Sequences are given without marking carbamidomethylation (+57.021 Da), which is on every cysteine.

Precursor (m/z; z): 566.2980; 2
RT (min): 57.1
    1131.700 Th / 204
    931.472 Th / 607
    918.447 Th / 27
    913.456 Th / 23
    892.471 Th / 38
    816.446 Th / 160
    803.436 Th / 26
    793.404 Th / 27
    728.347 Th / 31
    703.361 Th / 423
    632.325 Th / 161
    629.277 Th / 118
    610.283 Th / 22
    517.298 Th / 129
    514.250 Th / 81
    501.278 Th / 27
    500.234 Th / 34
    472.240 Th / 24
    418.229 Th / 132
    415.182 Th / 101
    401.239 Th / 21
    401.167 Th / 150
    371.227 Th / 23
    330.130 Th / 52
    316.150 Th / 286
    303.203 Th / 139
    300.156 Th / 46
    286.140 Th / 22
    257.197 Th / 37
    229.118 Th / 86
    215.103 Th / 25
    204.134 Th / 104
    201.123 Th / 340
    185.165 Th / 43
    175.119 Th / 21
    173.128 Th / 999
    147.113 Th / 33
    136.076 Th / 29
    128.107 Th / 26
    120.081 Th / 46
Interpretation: SIDIADVDVGK
Confidence in the match: very strong
Modifications: none
Calculated mass: 1130.5819 Da
Error: -0.4 ppm
Bonds covered: 9 of 10
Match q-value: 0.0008
Peptide ends: one end was not made by the enzyme
Annotation:
    1131.700 Th / 204 <?>
    931.472 Th / 607 <y(9)>
    918.447 Th / 27 <?>
    913.456 Th / 23 <y(9)-H2O>
    892.471 Th / 38 <?>
    816.446 Th / 160 <y(8)>
    803.436 Th / 26 <?>
    793.404 Th / 27 <?>
    728.347 Th / 31 <?>
    703.361 Th / 423 <y(7)>
    632.325 Th / 161 <y(6)>
    629.277 Th / 118 <?>
    610.283 Th / 22 <?>
    517.298 Th / 129 <y(5)>
    514.250 Th / 81 <?>
    501.278 Th / 27 <?>
    500.234 Th / 34 <?>
    472.240 Th / 24 <?>
    418.229 Th / 132 <y(4)>
    415.182 Th / 101 <int(DIAD)>
    401.239 Th / 21 <?>
    401.167 Th / 150 <int(ADVD)>
    371.227 Th / 23 <?>
    330.130 Th / 52 <int(DVD)>
    316.150 Th / 286 <b(3)>
    303.203 Th / 139 <y(3)>
    300.156 Th / 46 <int(DIA)>
    286.140 Th / 22 <int(ADV)>
    257.197 Th / 37 <?>
    229.118 Th / 86 <int(ID)>
    215.103 Th / 25 <int(DV)>
    204.134 Th / 104 <y(2)>
    201.123 Th / 340 <b(2)>
    185.165 Th / 43 <?>
    175.119 Th / 21 <?>
    173.128 Th / 999 <a(2)>
    147.113 Th / 33 <y(1)>
    136.076 Th / 29 <?>
    128.107 Th / 26 <?>
    120.081 Th / 46 <?>

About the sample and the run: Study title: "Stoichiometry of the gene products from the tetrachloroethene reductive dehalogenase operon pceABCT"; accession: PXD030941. Sonication lysis, ultracentrifugation into soluble and membrane fractions, RapiGest, reduction/alkylation, Trypsin/LysC digestion, C18 stage tip; nanoLC C18 150 min gradient on Orbitrap Exploris 480, DDA top10 HCD. The protein sample was treated with trypsin for digestion. The mass spectrometer was Orbitrap Exploris 480.